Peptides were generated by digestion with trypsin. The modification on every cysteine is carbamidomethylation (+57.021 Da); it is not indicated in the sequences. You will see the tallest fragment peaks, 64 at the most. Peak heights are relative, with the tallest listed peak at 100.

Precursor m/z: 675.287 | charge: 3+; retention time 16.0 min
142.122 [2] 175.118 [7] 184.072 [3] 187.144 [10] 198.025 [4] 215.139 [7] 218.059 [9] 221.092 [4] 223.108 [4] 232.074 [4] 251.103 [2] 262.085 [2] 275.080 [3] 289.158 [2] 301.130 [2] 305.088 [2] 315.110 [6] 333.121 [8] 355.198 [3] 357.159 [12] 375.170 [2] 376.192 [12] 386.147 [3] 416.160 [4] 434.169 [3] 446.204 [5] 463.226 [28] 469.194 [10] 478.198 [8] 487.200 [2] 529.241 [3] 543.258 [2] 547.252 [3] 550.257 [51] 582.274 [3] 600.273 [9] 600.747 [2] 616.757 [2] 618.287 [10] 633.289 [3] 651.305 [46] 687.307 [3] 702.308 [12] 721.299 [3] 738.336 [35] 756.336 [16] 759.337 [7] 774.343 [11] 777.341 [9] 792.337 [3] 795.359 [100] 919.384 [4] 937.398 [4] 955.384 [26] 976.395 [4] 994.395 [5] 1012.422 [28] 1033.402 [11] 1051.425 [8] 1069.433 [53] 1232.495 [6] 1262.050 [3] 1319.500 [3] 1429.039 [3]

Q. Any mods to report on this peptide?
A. Nope.

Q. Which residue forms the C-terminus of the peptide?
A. Arginine, i.e. R.

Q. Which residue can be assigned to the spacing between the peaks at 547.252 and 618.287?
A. Difference 71.035, in line with alanine (A) (residue mass 71.037).

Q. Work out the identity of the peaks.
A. {"175.118": "y1 +R", "289.158": "y2 +N", "376.192": "y3 +S", "463.226": "y4 +S", "550.257": "y5 +S", "651.305": "y6 +T", "738.336": "y7 +S", "795.359": "y8 +G", "955.384": "y9 +C", "478.198": "y9^2", "1069.433": "y11 +GG", "1232.495": "y12 +Y", "616.757": "y12^2", "215.139": "b2 +LT", "375.170": "b3 +C", "446.204": "b4 +A", "547.252": "b5 +T", "618.287": "b6 +A", "223.108": "y4-H2O^2", "633.289": "y6-H2O", "777.341": "y8-H2O", "469.194": "y9-H2O^2", "994.395": "y10-H2O", "1051.425": "y11-H2O", "357.159": "b3-H2O", "529.241": "b5-H2O", "600.273": "b6-H2O", "687.307": "b7-H2O", "774.343": "b8-H2O", "937.398": "b9-H2O", "187.144": "a2", "1012.422": "precursor^2", "218.059": "int GC", "221.092": "int YG", "232.074": "int CA", "251.103": "int SY", "262.085": "int TC", "275.080": "int GGC", "315.110": "int TCA-H2O", "333.121": "int TCA", "434.169": "int TCAT"}

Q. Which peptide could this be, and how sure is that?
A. LTCATASSYGGCGSTSSSNR (near certain, 99%)

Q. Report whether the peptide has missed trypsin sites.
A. It has none.

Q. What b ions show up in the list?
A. b2, b3, b4, b5 and b6.

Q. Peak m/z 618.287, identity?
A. The m/z 618.287 peak is b6, meaning the first 6 residues (LTCATA), charge 1+.